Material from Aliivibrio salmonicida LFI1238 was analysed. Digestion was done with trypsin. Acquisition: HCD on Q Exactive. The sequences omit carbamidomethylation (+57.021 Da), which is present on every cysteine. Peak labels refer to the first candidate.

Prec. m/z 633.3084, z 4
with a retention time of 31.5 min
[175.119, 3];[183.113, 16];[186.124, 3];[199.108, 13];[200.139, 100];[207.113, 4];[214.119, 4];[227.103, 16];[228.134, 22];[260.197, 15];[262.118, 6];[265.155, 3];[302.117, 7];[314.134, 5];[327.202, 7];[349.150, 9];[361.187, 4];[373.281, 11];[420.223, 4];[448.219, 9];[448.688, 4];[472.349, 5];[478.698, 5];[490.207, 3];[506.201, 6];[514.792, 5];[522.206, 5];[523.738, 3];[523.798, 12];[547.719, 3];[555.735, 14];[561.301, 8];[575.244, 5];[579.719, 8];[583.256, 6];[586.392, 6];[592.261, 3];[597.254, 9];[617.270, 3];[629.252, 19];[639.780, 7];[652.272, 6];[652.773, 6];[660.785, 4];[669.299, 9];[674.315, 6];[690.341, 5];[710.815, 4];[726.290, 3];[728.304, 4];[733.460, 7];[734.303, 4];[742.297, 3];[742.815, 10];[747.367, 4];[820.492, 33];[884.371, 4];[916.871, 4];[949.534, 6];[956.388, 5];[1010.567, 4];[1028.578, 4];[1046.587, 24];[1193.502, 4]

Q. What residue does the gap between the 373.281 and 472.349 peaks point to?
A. The match is valine (V): gap 99.068, residue mass 99.068.

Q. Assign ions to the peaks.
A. 186.124 -> NV-CO internal, 199.108 -> EP-CO internal, 200.139 -> a2, 214.119 -> NV internal, 227.103 -> EP internal, 228.134 -> b2, 260.197 -> y2, 262.118 -> FN internal, 302.117 -> PGM[Oxidation] internal, 314.134 -> PES internal, 327.202 -> b3, 349.150 -> SFN internal, 361.187 -> FNV internal, 373.281 -> y3, 448.219 -> SFNV internal, 472.349 -> y4, 514.792 -> y9-H2O^2, 523.798 -> y9^2, 575.244 -> PESFN internal, 583.256 -> b10-H2O^2, 586.392 -> y5, 592.261 -> b10^2, 597.254 -> b6-NH3, 660.785 -> b12-NH3^2, 669.299 -> b12^2, 674.315 -> PESFNV internal, 733.460 -> y6, 734.303 -> b7-NH3, 742.815 -> b13^2, 820.492 -> y7, 949.534 -> y8, 1028.578 -> y9-H2O, 1046.587 -> y9

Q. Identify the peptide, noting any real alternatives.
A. NIVDGDHRM[Oxidation]EPGM[Oxidation]PESFNVLLK
Probability correct: 0.99
Lower-ranked matches: -

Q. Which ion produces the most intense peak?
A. Assignment for m/z 200.139: a2, i.e. the first 2 residues (NI), charge 1+, minus CO.

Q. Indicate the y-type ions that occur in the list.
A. y2, y3, y4, y5, y6, y7, y8 and y9.